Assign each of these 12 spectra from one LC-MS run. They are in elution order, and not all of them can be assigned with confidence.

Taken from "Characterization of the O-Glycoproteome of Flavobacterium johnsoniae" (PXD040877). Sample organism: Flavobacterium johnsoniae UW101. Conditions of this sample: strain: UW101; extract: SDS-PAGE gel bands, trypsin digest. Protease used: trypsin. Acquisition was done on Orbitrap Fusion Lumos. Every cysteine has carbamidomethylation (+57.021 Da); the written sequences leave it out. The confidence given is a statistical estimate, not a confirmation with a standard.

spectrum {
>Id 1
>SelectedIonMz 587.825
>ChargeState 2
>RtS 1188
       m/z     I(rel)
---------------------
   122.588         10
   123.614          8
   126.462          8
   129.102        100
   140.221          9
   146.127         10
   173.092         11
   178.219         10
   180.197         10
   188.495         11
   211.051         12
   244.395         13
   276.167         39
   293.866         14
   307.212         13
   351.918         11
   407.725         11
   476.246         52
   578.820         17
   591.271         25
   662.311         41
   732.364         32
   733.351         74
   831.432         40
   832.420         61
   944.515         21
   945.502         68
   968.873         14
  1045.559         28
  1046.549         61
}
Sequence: KTIVAAN[+0.9840]AETR [confident, 99%]
Chemical formula: C49H87N15O18; Protein: Peptidase family M4, thermolysin (Fjoh_0886, A5FLJ5); Residues: 250-260
Fragment annotation:
276.167	y(2)
476.246	y(4)
591.271	y(5)
662.311	y(6)
733.351	y(7)
832.420	y(8)
945.502	y(9)
1046.549	y(10)
578.820	p-H2O 2+

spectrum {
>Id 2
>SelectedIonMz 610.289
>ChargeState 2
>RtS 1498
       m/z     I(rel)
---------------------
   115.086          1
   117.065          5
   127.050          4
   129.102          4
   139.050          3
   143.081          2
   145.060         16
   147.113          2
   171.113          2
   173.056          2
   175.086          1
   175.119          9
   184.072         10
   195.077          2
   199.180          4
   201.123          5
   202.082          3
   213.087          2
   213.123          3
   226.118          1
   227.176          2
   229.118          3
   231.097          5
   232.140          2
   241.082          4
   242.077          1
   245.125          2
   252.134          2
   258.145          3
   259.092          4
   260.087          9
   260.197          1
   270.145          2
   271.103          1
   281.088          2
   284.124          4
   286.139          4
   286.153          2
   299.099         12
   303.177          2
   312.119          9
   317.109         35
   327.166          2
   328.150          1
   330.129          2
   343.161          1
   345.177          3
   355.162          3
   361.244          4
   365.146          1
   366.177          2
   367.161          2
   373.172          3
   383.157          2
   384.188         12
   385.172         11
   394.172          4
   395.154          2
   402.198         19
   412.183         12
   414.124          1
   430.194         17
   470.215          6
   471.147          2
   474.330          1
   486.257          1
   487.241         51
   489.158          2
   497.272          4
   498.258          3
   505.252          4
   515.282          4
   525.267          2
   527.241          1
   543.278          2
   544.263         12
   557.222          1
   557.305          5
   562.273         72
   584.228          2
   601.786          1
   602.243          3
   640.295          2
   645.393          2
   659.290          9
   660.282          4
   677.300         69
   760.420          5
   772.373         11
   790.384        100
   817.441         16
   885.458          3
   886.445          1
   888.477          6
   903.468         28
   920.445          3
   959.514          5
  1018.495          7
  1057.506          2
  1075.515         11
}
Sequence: GSGDIIDGW[+15.9949]QR [fairly confident, 90%]
Chemical formula: C51H78N16O19; Protein: PKD domain containing protein (Fjoh_0604, A5FMD4); Residues: 1176-1186
Fragment annotation:
175.119	y(1)
303.177	y(2)
505.252	y(3)
562.273	y(4)
677.300	y(5)
790.384	y(6)
903.468	y(7)
1018.495	y(8)
1075.515	y(9)
145.060	b(2)
202.082	b(3)
317.109	b(4)
430.194	b(5)
543.278	b(6)
286.153	y(2)-NH3
487.241	y(3)-H2O
544.263	y(4)-H2O
659.290	y(5)-H2O
772.373	y(6)-H2O
885.458	y(7)-H2O
886.445	y(7)-NH3
1057.506	y(9)-H2O
127.050	b(2)-H2O
184.072	b(3)-H2O
299.099	b(4)-H2O
412.183	b(5)-H2O
525.267	b(6)-H2O
640.295	b(7)-H2O
117.065	a(2)
402.198	a(5)
515.282	a(6)
173.056	GD internal
199.180	II-CO internal
201.123	DI-CO internal
227.176	II internal
229.118	DI internal
242.077	SGD-H2O internal
260.087	SGD internal
286.139	GDI internal
373.172	SGDI internal

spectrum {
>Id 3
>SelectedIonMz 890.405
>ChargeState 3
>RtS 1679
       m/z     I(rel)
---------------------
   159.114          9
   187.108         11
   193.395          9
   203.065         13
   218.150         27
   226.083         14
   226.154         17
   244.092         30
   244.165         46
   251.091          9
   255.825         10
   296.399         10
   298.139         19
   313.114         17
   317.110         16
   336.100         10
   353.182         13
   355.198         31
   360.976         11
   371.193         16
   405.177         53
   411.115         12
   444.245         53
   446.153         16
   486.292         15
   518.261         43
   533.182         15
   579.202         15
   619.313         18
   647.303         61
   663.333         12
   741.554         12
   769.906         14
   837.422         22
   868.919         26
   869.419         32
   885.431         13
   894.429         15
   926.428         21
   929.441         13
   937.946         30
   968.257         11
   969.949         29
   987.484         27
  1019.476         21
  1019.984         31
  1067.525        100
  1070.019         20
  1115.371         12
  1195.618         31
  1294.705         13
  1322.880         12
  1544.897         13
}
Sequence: SDNESVVSN[+0.9840]GNM[+15.9949]YTIRPNTEPEAK [fairly confident, 85%] or something else [doubtful, 15%]
Chemical formula: C109H173N31O45S; Protein: YD repeat protein (Fjoh_2667, A5FDH9); Residues: 547-570
Fragment annotation:
218.150	y(2)
444.245	y(4)
885.431	y(8)
868.919	y(15) 2+
926.428	y(16) 2+
969.949	y(17) 2+
1019.476	y(18) 2+
203.065	b(2)
317.110	b(3)
446.153	b(4)
533.182	b(5)
894.429	y(16)-CH4SO 2+
937.946	y(17)-CH4SO 2+
987.484	y(18)-CH4SO 2+
298.139	PEA internal
869.419	y(15) 2+ isotope
1019.984	y(18) 2+ isotope

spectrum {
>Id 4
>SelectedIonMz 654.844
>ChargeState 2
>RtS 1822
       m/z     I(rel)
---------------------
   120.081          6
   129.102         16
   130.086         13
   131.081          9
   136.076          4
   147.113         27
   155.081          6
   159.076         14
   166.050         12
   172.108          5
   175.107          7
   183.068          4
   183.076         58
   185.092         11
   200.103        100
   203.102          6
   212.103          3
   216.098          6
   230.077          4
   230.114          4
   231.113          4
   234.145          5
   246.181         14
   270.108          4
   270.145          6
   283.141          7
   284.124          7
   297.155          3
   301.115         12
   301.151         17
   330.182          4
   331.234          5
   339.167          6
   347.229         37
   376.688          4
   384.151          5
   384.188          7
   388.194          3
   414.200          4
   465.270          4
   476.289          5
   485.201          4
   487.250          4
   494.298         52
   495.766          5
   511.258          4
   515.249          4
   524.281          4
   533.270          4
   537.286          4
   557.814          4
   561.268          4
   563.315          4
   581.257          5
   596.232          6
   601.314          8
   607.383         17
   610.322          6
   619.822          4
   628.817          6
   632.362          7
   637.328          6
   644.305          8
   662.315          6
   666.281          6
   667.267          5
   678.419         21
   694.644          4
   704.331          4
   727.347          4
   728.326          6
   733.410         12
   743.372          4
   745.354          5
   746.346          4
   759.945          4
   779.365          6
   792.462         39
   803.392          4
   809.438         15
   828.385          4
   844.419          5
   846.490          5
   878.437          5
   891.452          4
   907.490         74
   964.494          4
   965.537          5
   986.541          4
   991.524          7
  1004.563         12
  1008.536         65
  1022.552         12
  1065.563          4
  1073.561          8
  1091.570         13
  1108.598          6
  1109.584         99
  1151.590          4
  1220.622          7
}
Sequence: AQTTN[+0.9840]NAIFTVK [confident, 98%]
Chemical formula: C57H93N15O20; Protein: Hypothetical lipoprotein (Fjoh_1698, A5FJ83); Residues: 154-165
Fragment annotation:
147.113	y(1)
246.181	y(2)
347.229	y(3)
494.298	y(4)
607.383	y(5)
678.419	y(6)
792.462	y(7)
907.490	y(8)
1008.536	y(9)
1109.584	y(10)
200.103	b(2)
301.151	b(3)
129.102	y(1)-H2O
130.086	y(1)-NH3
476.289	y(4)-H2O
495.766	y(9)-H2O 2+
1091.570	y(10)-H2O
1220.622	y(11)-NH3
610.322	y(11)-H2O 2+
183.076	b(2)-NH3
283.141	b(3)-H2O
284.124	b(3)-NH3
384.188	b(4)-H2O
172.108	a(2)
175.107	TT-CO internal
185.092	TT-H2O internal
203.102	TT internal
212.103	QT-H2O internal
230.077	N[+0.9840]N internal
230.114	QT internal
301.115	N[+0.9840]NA internal
414.200	N[+0.9840]NAI internal
120.081	immonium F

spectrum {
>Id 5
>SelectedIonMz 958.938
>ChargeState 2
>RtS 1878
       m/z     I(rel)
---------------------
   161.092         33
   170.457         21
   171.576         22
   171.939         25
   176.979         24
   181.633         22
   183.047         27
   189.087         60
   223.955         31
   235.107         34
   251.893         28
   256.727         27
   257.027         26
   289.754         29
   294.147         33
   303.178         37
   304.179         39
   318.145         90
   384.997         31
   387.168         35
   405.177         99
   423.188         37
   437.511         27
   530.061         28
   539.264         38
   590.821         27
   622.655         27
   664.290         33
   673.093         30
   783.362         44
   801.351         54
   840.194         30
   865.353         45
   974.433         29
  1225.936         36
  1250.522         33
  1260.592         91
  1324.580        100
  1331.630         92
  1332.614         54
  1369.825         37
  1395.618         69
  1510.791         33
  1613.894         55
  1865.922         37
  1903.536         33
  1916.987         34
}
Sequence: not identified

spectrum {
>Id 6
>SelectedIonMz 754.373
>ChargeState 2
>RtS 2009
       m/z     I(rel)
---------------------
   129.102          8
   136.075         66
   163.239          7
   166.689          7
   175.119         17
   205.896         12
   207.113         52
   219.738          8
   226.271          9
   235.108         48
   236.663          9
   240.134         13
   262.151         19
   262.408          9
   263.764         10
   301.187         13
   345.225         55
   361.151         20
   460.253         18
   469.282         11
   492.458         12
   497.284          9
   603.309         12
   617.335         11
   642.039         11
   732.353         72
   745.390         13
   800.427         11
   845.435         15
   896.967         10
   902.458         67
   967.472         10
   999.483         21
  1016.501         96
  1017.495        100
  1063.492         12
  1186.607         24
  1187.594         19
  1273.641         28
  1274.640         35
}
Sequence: YASGINGIEE[+14.0157]DGIR [fairly confident, 90%]
Chemical formula: C64H102N18O24; Protein: YD repeat protein (Fjoh_0606, A5FMC0); Residues: 621-634
Fragment annotation:
175.119	y(1)
345.225	y(3)
460.253	y(4)
603.309	y(5)
732.353	y(6)
845.435	y(7)
902.458	y(8)
1016.501	y(9)
1186.607	y(11)
1273.641	y(12)
235.108	b(2)
999.483	y(9)-NH3
361.151	b(4)-H2O
207.113	a(2)
136.075	immonium Y
1274.640	y(12) isotope

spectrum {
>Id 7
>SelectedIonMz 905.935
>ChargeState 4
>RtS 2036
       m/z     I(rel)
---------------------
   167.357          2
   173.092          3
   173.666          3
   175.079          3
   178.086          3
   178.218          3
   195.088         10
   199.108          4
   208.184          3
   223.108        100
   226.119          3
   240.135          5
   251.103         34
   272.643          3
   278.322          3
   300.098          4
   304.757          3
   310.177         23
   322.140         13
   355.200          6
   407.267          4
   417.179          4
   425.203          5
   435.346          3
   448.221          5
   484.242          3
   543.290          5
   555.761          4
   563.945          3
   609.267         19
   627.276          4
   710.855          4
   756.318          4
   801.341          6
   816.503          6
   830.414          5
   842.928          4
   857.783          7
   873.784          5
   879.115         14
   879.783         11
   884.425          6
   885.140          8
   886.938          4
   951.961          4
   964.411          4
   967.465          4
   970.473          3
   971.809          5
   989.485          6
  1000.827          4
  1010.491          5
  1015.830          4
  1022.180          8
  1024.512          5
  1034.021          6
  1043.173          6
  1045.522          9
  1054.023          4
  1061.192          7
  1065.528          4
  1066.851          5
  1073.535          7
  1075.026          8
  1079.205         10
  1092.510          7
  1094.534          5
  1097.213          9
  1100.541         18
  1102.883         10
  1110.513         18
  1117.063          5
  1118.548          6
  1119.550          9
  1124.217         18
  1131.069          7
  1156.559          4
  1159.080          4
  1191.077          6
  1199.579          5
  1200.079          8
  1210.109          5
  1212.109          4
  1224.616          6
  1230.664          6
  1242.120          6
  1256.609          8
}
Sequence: SYATAVDYDVRPTDRPGM[+15.9949]SVISIPEKEW[+15.9949]DYK [doubtful, 20%] or SYATAVDYDVRPTDRP[+15.9949]GMSVISIPEKEW[+15.9949]DYK [doubtful, 15%] or something else [leaning, 65%]
Fragment annotation (first sequence):
310.177	y(2)
425.203	y(3)
627.276	y(4)
756.318	y(5)
884.425	y(6)
1110.513	y(8)
555.761	y(8) 2+
1034.021	y(17) 2+
879.115	y(22) 3+
971.809	y(24) 3+
1043.173	y(26) 3+
1066.851	y(27) 3+
1100.541	y(28) 3+
1124.217	y(29) 3+
251.103	b(2)
322.140	b(3)
1199.579	b(22) 2+
609.267	y(4)-H2O
1092.510	y(8)-H2O
1191.077	b(22)-NH3 2+
223.108	a(2)
173.092	AT internal
199.108	PT internal
355.200	PEK internal
484.242	PEKE internal
801.341	PEKEW[+15.9949]D internal
1200.079	b(22) 2+ isotope

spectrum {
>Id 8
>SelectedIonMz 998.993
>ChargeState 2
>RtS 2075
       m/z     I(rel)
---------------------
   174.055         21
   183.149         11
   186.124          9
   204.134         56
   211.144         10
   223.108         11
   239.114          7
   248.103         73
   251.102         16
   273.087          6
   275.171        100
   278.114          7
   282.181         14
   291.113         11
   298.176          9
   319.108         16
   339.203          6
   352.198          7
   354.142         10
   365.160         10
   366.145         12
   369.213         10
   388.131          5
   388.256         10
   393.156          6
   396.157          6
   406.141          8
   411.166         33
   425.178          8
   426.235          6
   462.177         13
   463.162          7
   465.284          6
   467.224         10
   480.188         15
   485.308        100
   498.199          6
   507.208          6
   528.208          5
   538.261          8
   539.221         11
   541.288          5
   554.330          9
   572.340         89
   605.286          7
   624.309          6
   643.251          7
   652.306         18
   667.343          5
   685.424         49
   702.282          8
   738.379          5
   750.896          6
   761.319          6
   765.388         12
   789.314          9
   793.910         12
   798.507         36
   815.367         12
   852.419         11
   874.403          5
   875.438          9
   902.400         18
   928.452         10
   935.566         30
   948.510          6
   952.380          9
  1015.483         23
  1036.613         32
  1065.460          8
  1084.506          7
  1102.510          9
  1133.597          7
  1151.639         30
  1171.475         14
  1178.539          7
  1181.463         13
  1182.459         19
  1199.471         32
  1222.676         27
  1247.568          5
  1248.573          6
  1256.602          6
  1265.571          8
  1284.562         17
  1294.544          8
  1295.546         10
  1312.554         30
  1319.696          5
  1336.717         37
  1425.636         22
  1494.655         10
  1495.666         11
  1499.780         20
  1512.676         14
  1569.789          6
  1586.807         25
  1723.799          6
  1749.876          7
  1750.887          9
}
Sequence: GW[+3.9949]YSYNADTHIISPIAGK [fairly confident, 90%]
Chemical formula: C91H133N23O28; Protein: Hypothetical lipoprotein (Fjoh_0248, A5FND4); Residues: 139-156
Fragment annotation:
204.134	y(2)
275.171	y(3)
388.256	y(4)
485.308	y(5)
572.340	y(6)
685.424	y(7)
798.507	y(8)
935.566	y(9)
1036.613	y(10)
1151.639	y(11)
1222.676	y(12)
1336.717	y(13)
1499.780	y(14)
1586.807	y(15)
793.910	y(15) 2+
1749.876	y(16)
875.438	y(16) 2+
248.103	b(2)
411.166	b(3)
498.199	b(4)
1199.471	b(10)
1312.554	b(11)
1425.636	b(12)
1512.676	b(13)
186.124	y(2)-H2O
554.330	y(6)-H2O
1319.696	y(13)-NH3
1569.789	y(15)-NH3
393.156	b(3)-H2O
480.188	b(4)-H2O
643.251	b(5)-H2O
1181.463	b(10)-H2O
1182.459	b(10)-NH3
1294.544	b(11)-H2O
1494.655	b(13)-H2O
1171.475	a(10)
1284.562	a(11)
183.149	PI-CO internal
211.144	PI internal
223.108	YS-CO internal
239.114	TH internal
251.102	YS internal
278.114	YN internal
282.181	PIA internal
298.176	ISP internal
339.203	PIAG internal
352.198	THI internal
354.142	W[+3.9949]Y internal
369.213	SPIA internal
425.178	ADTH internal
465.284	THII internal
467.224	DTHI internal
528.208	YSYN internal
1295.546	b(11)-H2O isotope
1495.666	b(13)-H2O isotope
1750.887	y(16) isotope

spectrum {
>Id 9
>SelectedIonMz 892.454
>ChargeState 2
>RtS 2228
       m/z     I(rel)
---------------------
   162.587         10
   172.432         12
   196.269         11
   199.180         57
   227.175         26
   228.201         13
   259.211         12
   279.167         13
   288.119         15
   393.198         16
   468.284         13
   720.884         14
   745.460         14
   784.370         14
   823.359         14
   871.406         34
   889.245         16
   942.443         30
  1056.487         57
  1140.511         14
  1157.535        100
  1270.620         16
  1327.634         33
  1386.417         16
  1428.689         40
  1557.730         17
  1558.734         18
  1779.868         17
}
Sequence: LIETGITNASSFNW[+3.9949]AR [leaning, 80%] or something else [doubtful, 20%]
Fragment annotation:
784.370	y(6)
871.406	y(7)
942.443	y(8)
1056.487	y(9)
1157.535	y(10)
1270.620	y(11)
1327.634	y(12)
1428.689	y(13)
1557.730	y(14)
227.175	b(2)
1140.511	y(10)-NH3
199.180	a(2)
288.119	ETG internal
1558.734	y(14) isotope

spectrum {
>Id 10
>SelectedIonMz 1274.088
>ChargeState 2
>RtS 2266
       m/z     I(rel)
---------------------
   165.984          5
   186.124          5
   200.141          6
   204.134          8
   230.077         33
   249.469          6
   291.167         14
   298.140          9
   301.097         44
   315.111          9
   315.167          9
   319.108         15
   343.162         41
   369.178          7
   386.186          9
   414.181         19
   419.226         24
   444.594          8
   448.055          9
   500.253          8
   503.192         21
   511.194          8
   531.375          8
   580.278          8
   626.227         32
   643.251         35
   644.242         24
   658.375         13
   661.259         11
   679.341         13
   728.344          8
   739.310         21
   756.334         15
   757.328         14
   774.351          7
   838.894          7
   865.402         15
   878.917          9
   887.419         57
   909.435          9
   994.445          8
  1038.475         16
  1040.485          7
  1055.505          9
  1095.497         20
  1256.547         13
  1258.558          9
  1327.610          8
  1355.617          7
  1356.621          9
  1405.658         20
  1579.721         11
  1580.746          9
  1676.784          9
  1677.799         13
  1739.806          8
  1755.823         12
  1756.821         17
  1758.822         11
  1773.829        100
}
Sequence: DNICGTIPPSSPNVTEEW[+31.9898]VGASGK [fairly confident, 85%] or something else [doubtful, 15%]
Chemical formula: C107H167N29O41S; Protein: Hypothetical lipoprotein (Fjoh_2510, A5FGY9); Residues: 101-124
Fragment annotation:
204.134	y(2)
291.167	y(3)
419.226	y(5)
865.402	y(8)
994.445	y(9)
1095.497	y(10)
1405.658	y(13)
1579.721	y(15)
1676.784	y(16)
838.894	y(16) 2+
1773.829	y(17)
887.419	y(17) 2+
230.077	b(2)
343.162	b(3)
503.192	b(4)
661.259	b(6)
774.351	b(7)
186.124	y(2)-H2O
1755.823	y(17)-H2O
643.251	b(6)-H2O
756.334	b(7)-H2O
315.167	a(3)
301.097	CGT-H2O internal
319.108	CGT internal
369.178	PPSS internal
1677.799	y(16) isotope
1756.821	y(17)-H2O isotope

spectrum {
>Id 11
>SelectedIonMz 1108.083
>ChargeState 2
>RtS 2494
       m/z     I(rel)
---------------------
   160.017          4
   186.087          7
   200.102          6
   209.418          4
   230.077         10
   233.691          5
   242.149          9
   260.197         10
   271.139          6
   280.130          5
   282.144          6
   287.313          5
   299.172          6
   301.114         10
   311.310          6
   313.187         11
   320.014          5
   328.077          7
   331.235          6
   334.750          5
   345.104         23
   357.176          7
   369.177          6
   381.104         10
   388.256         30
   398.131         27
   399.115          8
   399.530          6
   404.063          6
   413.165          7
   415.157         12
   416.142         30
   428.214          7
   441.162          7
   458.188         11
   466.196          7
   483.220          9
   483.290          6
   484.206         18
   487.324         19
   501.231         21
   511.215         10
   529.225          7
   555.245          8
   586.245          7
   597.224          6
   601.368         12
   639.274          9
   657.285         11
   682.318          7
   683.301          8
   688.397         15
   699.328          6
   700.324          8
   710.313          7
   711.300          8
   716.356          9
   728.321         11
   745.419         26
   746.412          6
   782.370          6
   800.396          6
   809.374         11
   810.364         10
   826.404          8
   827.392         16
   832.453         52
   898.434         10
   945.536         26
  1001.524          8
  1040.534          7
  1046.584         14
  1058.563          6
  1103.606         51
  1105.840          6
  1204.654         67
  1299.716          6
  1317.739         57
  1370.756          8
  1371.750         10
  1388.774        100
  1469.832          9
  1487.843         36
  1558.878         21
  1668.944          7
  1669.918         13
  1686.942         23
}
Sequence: ANN[+0.9840]DIQAVALTGTLSGSNVGALK [leaning, 75%] or AN[+0.9840]NDIQAVALTGTLSGSNVGALK [doubtful, 20%]
Protein: Conserved repeat domain protein (Fjoh_2687, A5FGF2); Residues: 318-340
Fragment annotation (first sequence):
260.197	y(2)
331.235	y(3)
388.256	y(4)
487.324	y(5)
601.368	y(6)
688.397	y(7)
745.419	y(8)
832.453	y(9)
945.536	y(10)
1046.584	y(11)
1103.606	y(12)
1204.654	y(13)
1317.739	y(14)
1388.774	y(15)
1487.843	y(16)
1558.878	y(17)
1686.942	y(18)
186.087	b(2)
301.114	b(3)
416.142	b(4)
529.225	b(5)
657.285	b(6)
728.321	b(7)
827.392	b(8)
898.434	b(9)
1299.716	y(14)-H2O
1370.756	y(15)-H2O
1371.750	y(15)-NH3
1469.832	y(16)-H2O
1669.918	y(18)-NH3
398.131	b(4)-H2O
399.115	b(4)-NH3
511.215	b(5)-H2O
639.274	b(6)-H2O
710.313	b(7)-H2O
711.300	b(7)-NH3
809.374	b(8)-H2O
810.364	b(8)-NH3
501.231	a(5)
700.324	a(7)
200.102	QA internal
230.077	NN[+0.9840] internal
242.149	IQ internal
271.139	NVG internal
299.172	QAV internal
313.187	IQA internal
345.104	NN[+0.9840]D internal
357.176	DIQ internal
428.214	DIQA internal
458.188	NN[+0.9840]DI internal

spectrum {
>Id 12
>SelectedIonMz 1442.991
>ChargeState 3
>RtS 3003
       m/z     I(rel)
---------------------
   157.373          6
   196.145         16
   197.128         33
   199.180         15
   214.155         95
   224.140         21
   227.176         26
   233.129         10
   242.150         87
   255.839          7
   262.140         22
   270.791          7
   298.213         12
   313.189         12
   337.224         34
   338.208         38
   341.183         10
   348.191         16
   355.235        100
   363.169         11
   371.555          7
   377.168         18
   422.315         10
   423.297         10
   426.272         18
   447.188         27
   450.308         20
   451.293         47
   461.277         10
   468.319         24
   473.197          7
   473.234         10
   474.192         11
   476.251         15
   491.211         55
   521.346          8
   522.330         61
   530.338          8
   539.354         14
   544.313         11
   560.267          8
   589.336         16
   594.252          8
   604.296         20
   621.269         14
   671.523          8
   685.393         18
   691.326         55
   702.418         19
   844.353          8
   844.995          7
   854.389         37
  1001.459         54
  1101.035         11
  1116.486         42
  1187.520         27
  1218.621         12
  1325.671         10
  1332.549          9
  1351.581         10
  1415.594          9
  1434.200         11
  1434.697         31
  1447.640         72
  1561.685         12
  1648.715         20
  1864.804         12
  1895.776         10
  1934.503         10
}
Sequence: QILIAYITGATNGWDHNYDALTMDSNPYADFYSINDDK selected as M+1 [tentative, 45%] or QILIAYITGATN[+0.9840]GWDHNYDALTMDSNPYADFYSINDDK [tentative, 40%] or QILIAYITGATNGWDHN[+0.9840]YDALTMDSNPYADFYSINDDK [doubtful, 5%]
Protein: T9SS type A sorting domain-containing protein (Fjoh_3108, A5FF99); Residues: 71-108
Fragment annotation (first sequence):
262.140	y(2)
377.168	y(3)
491.211	y(4)
604.296	y(5)
691.326	y(6)
854.389	y(7)
1001.459	y(8)
1116.486	y(9)
1187.520	y(10)
1447.640	y(12)
1561.685	y(13)
1648.715	y(14)
242.150	b(2)
355.235	b(3)
468.319	b(4)
539.354	b(5)
702.418	b(6)
473.197	y(4)-H2O
224.140	b(2)-H2O
337.224	b(3)-H2O
338.208	b(3)-NH3
450.308	b(4)-H2O
451.293	b(4)-NH3
521.346	b(5)-H2O
522.330	b(5)-NH3
685.393	b(6)-NH3
214.155	a(2)
199.180	IL-CO internal
227.176	IL internal
298.213	LIA internal
348.191	IAY internal
447.188	PYAD internal
461.277	LIAY internal